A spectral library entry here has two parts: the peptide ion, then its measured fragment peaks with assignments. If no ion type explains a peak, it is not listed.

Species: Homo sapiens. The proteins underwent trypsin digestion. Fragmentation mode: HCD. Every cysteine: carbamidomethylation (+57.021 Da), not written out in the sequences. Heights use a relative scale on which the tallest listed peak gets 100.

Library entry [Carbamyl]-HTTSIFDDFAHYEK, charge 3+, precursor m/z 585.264
110.071 : 34 [H immonium]
120.081 : 100 [F immonium]
129.102 : 8 [y1-H2O]
130.086 : 10 [y1-NH3]
136.075 : 13 [Y immonium]
147.112 : 15 [y1]
153.077 : 17 [a1]
173.128 : 7 [int SI-CO]
181.071 : 15 [b1]
201.123 : 11 [int SI]
263.102 : 8 [int FD]
288.642 : 5 [y4²⁺]
378.129 : 6 [int FDD]
397.695 : 8 [y6²⁺]
439.217 : 10 [y3]
452.187 : 8 [b4-H2O]
455.208 : 8 [y7²⁺]
470.198 : 7 [b4]
512.720 : 5 [y8²⁺]
576.280 : 21 [y4]
579.589 : 12 [prec-NH3³⁺]
647.313 : 15 [y5]
794.380 : 9 [y6]
909.406 : 10 [y7]
1024.434 : 16 [y8]
1171.503 : 11 [y9]
Probability correct: 99%

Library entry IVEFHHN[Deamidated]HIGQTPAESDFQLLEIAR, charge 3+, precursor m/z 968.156
110.072 : 24 [H immonium]
120.081 : 26 [F immonium]
169.097 : 29 [int PA]
175.119 : 39 [y1]
185.165 : 32 [a2]
199.108 : 26 [int TP]
213.160 : 35 [b2]
601.368 : 26 [y5]
657.324 : 54 [b11²⁺]
698.842 : 58 [b12-H2O²⁺]
707.846 : 23 [b12²⁺]
714.453 : 39 [y6]
744.889 : 30 [y13²⁺]
745.390 : 36 [y13²⁺ iso1]
842.509 : 21 [y7]
989.582 : 29 [y8]
1015.477 : 32 [b8]
1128.558 : 24 [b9]
1191.643 : 39 [y10]
1320.687 : 23 [y11]
1396.679 : 23 [b12-H2O]
1488.772 : 100 [y13]
Probability correct: 99%

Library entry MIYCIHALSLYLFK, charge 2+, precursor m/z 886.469
104.053 : 16 [M immonium]
110.072 : 21 [H immonium]
120.081 : 77 [F immonium]
129.103 : 57 [y1-H2O]
130.087 : 28 [y1-NH3]
136.076 : 81 [Y immonium]
147.113 : 61 [y1]
217.137 : 100 [a2]
245.132 : 74 [b2]
294.182 : 81 [y2]
324.101 : 24 [int YC]
407.266 : 28 [y3]
408.197 : 27 [b3]
546.317 : 21 [y9²⁺]
568.227 : 20 [b4]
570.330 : 22 [y4]
682.874 : 16 [y11²⁺]
764.406 : 43 [y12²⁺]
764.908 : 48 [y12²⁺ iso1]
770.448 : 28 [y6]
818.368 : 22 [b6]
883.530 : 28 [y7]
889.405 : 28 [b7]
954.568 : 48 [y8]
1002.495 : 23 [b8]
1089.523 : 19 [b9]
1091.628 : 81 [y9]
1184.597 : 21 [b10-H2O]
1204.721 : 21 [y10]
1364.741 : 16 [y11]
1365.667 : 25 [b11]
1527.805 : 17 [y12]
Probability correct: 99%